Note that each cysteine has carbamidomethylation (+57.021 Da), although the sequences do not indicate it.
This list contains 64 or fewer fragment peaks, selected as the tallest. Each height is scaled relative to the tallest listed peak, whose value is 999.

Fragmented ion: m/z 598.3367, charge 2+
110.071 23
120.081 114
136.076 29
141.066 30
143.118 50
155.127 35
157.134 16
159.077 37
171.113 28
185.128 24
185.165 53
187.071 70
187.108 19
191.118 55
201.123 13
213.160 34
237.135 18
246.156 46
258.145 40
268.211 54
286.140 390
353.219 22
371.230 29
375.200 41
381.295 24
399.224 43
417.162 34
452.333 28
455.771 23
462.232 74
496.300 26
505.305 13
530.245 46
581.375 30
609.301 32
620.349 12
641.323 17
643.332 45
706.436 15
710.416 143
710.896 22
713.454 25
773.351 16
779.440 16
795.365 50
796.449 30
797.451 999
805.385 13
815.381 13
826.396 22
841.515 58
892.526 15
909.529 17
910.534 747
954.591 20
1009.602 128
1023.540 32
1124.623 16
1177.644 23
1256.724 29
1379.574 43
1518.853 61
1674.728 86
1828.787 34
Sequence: ADVLSEEAILK[+8.0142]
Conf.: 99%
Chemical formula: C46[13C]6H90N10[15N]2O19
Precursor error: +0.1 ppm
Bonds covered: 10 of 10
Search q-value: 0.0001
Taxon: Homo sapiens
Neutral mass: 1194.659 Da
Residues whose order the peaks leave open: none
What each peak is:
110.071 23 none
120.081 114 none
136.076 29 none
141.066 30 none
143.118 50 none
155.127 35 y1
157.134 16 AI-CO internal
159.077 37 a2
171.113 28 none
185.128 24 AI internal
185.165 53 VL-CO internal
187.071 70 b2
187.108 19 none
191.118 55 none
201.123 13 LS internal
213.160 34 VL internal
237.135 18 none
246.156 46 none
258.145 40 a3
268.211 54 y2
286.140 390 b3
353.219 22 none
371.230 29 a4
375.200 41 none
381.295 24 y3
399.224 43 b4
417.162 34 SEEA internal
452.333 28 y4
455.771 23 y8^2+
462.232 74 none
496.300 26 y9-H2O^2+
505.305 13 y9^2+
530.245 46 none
581.375 30 y5
609.301 32 none
620.349 12 none
641.323 17 none
643.332 45 none
706.436 15 none
710.416 143 y6
710.896 22 none
713.454 25 none
773.351 16 none
779.440 16 y7-H2O
795.365 50 none
796.449 30 none
797.451 999 y7
805.385 13 none
815.381 13 b8
826.396 22 none
841.515 58 none
892.526 15 y8-H2O
909.529 17 none
910.534 747 y8
954.591 20 none
1009.602 128 y9
1023.540 32 b10-H2O
1124.623 16 y10
1177.644 23 none
1256.724 29 none
1379.574 43 none
1518.853 61 none
1674.728 86 none
1828.787 34 none

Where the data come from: Sample organism: Homo sapiens. The sample: strain: Jurkat T cells with heavy-labelled Raji B cells; material: PD-1-OST affinity-purified complexes from cell lysate; extract: Strep-Tactin affinity purification. For digestion, trypsin was used. Acquisition instrument: Orbitrap Fusion Lumos. Fragment m/z values are singly charged equivalents where a charge could be assigned, and as recorded otherwise.